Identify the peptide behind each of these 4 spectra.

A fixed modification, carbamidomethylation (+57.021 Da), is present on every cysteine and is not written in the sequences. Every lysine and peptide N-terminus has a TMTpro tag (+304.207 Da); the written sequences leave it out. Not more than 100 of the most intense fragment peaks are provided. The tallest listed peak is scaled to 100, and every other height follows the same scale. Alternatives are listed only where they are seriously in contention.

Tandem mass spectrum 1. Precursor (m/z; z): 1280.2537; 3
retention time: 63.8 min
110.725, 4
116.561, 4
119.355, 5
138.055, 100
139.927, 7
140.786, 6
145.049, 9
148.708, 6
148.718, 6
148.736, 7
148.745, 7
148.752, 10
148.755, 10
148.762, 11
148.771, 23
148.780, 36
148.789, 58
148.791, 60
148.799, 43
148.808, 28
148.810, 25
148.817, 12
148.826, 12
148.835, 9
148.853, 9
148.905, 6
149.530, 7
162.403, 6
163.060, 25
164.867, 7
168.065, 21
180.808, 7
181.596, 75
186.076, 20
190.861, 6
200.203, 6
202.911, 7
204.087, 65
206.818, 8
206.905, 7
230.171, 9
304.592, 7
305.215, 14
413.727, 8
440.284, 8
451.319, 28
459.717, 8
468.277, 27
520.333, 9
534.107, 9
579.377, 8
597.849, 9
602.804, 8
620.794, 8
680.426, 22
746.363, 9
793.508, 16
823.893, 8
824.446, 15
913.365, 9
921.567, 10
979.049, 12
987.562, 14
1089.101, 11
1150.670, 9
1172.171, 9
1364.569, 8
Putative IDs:
  YLN[Glycan:HexNAc2Hex9]ETQQLTQK | highly likely
PTMs: an N-glycan of composition HexNAc2Hex9 on N3; Protein's organism: Mus musculus; Residues the ladder does not order: L2-E4, T5-Q6
Fragment ions:
ox HexNAc fragment 138.055
ox HexNAc 204.087
y1 451.319
b1 468.277
y3 680.426
ox HexNAc-2H2O 168.065
ox HexNAc-H2O 186.076
y4 793.508
b4 824.446
intact tag 305.215
Y0++ 987.562
Y1++ 1089.101
y5 921.567
y7 1150.670
y2 579.377
a1 440.284

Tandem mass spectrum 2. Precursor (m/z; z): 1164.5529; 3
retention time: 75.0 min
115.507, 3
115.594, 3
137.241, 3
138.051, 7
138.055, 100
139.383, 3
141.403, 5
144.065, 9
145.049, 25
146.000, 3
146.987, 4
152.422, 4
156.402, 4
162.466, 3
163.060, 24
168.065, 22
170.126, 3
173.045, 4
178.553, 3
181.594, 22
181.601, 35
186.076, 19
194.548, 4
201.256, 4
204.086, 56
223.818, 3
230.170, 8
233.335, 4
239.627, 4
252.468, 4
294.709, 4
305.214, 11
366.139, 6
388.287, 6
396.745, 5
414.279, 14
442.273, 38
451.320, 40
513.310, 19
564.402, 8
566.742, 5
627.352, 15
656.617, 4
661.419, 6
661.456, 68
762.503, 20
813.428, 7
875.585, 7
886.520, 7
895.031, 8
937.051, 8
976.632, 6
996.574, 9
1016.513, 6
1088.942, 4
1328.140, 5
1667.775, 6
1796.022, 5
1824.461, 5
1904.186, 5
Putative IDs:
  HAN[Glycan:HexNAc2Hex8]WTLTPLK | highly likely
PTMs: an N-glycan of composition HexNAc2Hex8 on N3; Protein's organism: Mus musculus; Residues the ladder does not order: none
Fragment ions:
ox HexNAc fragment 138.055
y3 661.456
ox HexNAc 204.086
y1 451.320
b1 442.273
ox HexNAc-2H2O 168.065
y4 762.503
ox HexNAc-H2O 186.076
b2 513.310
b3 627.352
a1 414.279
intact tag 305.214
ox HexNAc fragment 144.065
Y1++ 996.574
Y0++ 895.031
y2 564.402
y5 875.585
b4 813.428
ox HexHexNAc 366.139
y6 976.632

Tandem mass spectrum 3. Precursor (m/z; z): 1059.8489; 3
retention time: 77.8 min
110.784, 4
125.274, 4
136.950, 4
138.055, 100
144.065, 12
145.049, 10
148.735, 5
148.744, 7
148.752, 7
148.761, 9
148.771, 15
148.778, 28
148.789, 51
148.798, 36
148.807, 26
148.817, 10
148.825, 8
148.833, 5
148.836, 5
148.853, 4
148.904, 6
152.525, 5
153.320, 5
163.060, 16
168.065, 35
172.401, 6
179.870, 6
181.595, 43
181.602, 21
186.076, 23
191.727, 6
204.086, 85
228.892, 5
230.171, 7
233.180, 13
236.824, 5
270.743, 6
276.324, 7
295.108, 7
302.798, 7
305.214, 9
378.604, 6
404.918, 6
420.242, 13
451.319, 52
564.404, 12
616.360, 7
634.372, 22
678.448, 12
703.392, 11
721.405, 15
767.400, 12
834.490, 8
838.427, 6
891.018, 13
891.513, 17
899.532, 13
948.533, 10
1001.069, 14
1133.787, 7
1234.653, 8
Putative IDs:
  DTLSIN[Glycan:HexNAc2Hex6]ATNIK at M+1 | highly likely
PTMs: an N-glycan of composition HexNAc2Hex6 on N6; Protein's organism: Mus musculus; Residues the ladder does not order: T2-L3, A7-T8
Fragment ions:
ox HexNAc fragment 138.055
ox HexNAc 204.086
y1 451.319
ox HexNAc-2H2O 168.065
ox HexNAc-H2O 186.076
b3 634.372
b4 721.405
Y1++ 1001.069
Y0++ 899.532
b1 420.242
y3 678.448
ox HexNAc fragment 144.065
y2 564.404
b4-H2O 703.392
b6 948.533
intact tag 305.214
b9 1234.653
b5 834.490
b3-H2O 616.360

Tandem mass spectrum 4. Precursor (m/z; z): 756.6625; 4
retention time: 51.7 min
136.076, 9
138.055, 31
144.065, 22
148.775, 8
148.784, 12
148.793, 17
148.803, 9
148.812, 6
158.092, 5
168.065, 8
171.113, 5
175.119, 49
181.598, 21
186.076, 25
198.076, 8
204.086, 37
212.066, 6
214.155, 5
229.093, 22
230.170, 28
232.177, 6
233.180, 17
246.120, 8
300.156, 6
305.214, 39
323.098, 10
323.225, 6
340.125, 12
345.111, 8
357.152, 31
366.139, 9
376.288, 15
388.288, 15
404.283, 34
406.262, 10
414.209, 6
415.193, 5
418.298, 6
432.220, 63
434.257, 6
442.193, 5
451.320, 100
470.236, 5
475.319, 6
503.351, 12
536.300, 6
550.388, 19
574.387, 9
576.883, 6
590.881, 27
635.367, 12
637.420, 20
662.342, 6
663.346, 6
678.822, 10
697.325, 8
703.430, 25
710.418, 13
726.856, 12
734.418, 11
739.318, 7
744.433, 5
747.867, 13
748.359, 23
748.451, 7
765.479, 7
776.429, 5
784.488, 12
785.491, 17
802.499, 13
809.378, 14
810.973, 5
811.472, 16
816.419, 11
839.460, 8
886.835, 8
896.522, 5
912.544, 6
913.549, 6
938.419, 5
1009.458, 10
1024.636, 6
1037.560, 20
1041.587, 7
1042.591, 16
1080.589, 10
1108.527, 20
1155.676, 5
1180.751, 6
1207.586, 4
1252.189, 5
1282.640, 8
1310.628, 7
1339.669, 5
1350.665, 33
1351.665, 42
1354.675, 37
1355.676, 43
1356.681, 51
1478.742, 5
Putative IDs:
  TQTLKPTQDPTECVK + O-linked sugar of composition HexNAc1Hex1 (+365.132 Da) (site open) | highly likely
Fragment ions:
y1 451.320
intact tag 305.214
ox HexNAc 204.086
ox HexNAc fragment 138.055
b5++ 590.881
ox HexNAc-H2O 186.076
ox HexNAc fragment 144.065
y6 1037.560
y2 550.388
b9++ 811.472
y3 710.418
b3 635.367
b1 406.262
ox HexHexNAc 366.139
Y0+++ 886.835
y4 839.460
ox HexNAc-2H2O 168.065
b4 748.451
b5 1180.751
internal PTQD 442.193
y10 1478.742

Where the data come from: Sample from Mus musculus. Proteins were subjected to digestion with trypsin. The instrument was Orbitrap Eclipse, and the fragmentation method was HCD.